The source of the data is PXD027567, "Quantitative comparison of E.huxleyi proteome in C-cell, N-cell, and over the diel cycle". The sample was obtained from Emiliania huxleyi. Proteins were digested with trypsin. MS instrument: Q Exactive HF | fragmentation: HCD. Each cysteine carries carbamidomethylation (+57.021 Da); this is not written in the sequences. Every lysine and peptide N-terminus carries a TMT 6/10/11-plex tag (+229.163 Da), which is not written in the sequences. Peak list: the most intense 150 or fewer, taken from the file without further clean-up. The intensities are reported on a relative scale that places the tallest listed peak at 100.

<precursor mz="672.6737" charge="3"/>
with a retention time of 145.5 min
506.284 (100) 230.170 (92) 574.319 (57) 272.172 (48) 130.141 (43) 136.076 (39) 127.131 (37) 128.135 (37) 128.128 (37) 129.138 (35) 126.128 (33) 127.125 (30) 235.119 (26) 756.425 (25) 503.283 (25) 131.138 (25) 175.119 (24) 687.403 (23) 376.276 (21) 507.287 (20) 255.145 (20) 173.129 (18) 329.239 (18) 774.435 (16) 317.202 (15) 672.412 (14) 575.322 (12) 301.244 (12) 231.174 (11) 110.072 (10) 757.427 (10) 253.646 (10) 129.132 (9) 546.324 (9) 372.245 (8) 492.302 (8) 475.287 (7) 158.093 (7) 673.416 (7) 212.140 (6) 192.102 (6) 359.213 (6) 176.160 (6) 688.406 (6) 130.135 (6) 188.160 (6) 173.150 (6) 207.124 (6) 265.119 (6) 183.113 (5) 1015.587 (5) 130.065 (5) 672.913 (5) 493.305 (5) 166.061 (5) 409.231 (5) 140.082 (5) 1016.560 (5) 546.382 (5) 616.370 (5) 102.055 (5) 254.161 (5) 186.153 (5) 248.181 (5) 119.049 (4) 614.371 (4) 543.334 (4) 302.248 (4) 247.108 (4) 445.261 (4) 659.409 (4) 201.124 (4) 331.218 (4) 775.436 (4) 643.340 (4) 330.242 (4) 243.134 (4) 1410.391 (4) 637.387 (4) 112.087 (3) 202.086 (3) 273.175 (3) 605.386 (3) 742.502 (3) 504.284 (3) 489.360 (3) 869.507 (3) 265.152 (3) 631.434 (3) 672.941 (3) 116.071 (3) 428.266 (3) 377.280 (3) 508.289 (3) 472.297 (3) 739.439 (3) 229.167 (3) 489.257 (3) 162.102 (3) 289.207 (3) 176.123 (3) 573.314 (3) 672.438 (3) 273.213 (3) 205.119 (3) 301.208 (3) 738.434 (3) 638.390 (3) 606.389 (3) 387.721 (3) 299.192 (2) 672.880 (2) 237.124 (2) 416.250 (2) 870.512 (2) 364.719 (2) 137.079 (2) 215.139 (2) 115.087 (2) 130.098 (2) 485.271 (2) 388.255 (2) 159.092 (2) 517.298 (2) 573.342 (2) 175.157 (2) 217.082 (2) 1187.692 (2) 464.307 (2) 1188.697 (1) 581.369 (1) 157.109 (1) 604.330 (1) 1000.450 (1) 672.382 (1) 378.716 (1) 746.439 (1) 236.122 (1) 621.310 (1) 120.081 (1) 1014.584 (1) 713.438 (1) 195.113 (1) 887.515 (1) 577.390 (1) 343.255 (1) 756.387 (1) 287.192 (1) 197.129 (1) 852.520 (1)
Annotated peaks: y1 +R = 175.119 | y2 +P = 272.172 | y3 +H = 409.231 | y3++ = 205.119 | y4 +P = 506.284 | y4++ = 253.646 | y5 +D = 621.310 | y8 +YTD = 1000.450 | b1 +S = 317.202 | b2 +W = 503.283 | b3 +A = 574.319 | b4 +L = 687.403 | b5 +S = 774.435 | b6 +I = 887.515 | b7 +E = 1016.560 | y1-H2O = 157.109 | y1-NH3 = 158.093 | y2-H2O = 254.161 | y2-NH3 = 255.145 | y4-NH3 = 489.257 | b2-H2O = 485.271 | b5-H2O = 756.425 | b6-H2O = 869.507 | a1 = 289.207 | a2 = 475.287 | a3 = 546.324 | a4 = 659.409 | a5 = 746.439 | internal LS-CO = 173.129 | internal LS-H2O = 183.113 | internal LS = 201.124 | internal PH-CO = 207.124 | internal IE-CO = 215.139 | internal TD = 217.082 | internal PH = 235.119 | internal YT-CO = 237.124 | internal IE = 243.134 | internal YT-H2O = 247.108 | internal YT = 265.119 | E immonium = 102.055 | H immonium = 110.072 | R-NH3 immonium = 112.087 | Y immonium = 136.076 | W immonium = 159.092 | cleaved tag = 230.170 | reporter ion = 126.128 | reporter ion = 127.125 | reporter ion = 127.131 | reporter ion = 128.128 | reporter ion = 128.135 | reporter ion = 129.132 | reporter ion = 129.138 | reporter ion = 130.135 | reporter ion = 130.141 | reporter ion = 131.138 | Y immonium 13C = 137.079 | y1 13C = 176.123 | cleaved tag 13C = 231.174 | internal PH 13C = 236.122 | y2 13C = 273.175 | b2 13C = 504.284 | y4 13C = 507.287 | y4 13C2 = 508.289 | b3 13C = 575.322 | b4 13C = 688.406 | b5-H2O 13C = 757.427 | b5 13C = 775.436 | b6-H2O 13C = 870.512
Best match: SWALSIEYTDDPHPR
ID confidence: 99%
PTMs: only the fixed ones; Intensity explained: 76%; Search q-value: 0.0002; Protein match: Multifunctional fusion protein (rbcS, Q4G3F3); Location: 30-44; Organism: Emiliania huxleyi
Likely co-fragmented peptide: VYLTGGFK (2+), giving y1 = 376.276 | b2 = 492.302 | b3 = 605.386 | y4 = 637.387 | y5 = 738.434 | y7 = 1014.584